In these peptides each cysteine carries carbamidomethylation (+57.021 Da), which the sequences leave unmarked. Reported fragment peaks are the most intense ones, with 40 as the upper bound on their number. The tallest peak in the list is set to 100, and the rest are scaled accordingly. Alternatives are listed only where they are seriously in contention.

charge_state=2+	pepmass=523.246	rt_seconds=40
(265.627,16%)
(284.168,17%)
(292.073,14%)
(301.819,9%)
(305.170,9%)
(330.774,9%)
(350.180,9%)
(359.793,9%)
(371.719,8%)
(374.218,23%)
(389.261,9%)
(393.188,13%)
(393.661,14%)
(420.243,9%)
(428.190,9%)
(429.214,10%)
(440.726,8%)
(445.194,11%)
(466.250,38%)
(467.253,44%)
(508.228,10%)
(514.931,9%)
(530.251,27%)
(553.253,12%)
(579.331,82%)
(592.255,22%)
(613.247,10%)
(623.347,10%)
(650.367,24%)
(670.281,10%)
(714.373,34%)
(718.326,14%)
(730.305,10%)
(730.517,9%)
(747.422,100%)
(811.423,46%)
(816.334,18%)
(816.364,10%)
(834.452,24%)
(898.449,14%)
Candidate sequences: {"M(ox)SPAIHAM(ox)R": "99%"}
Modified residues: oxidation on M1 and oxidation on M8
Backbone bonds with an ion: 5 of 8
Observed mass: 1044.477 Da
Fragment matches: y4++ (265.627) | y3 (393.188) | y8-H2O++ (440.726) | y4-CH4SO (466.250) | y4 (530.251) | y5-CH4SO (579.331) | y6-CH4SO (650.367) | y6 (714.373) | y7-CH4SO (747.422) | y7 (811.423) | y8-CH4SO (834.452) | y8 (898.449)

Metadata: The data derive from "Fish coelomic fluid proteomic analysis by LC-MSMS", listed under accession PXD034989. Proteins were subjected to digestion with trypsin. Spectra from timsTOF Pro.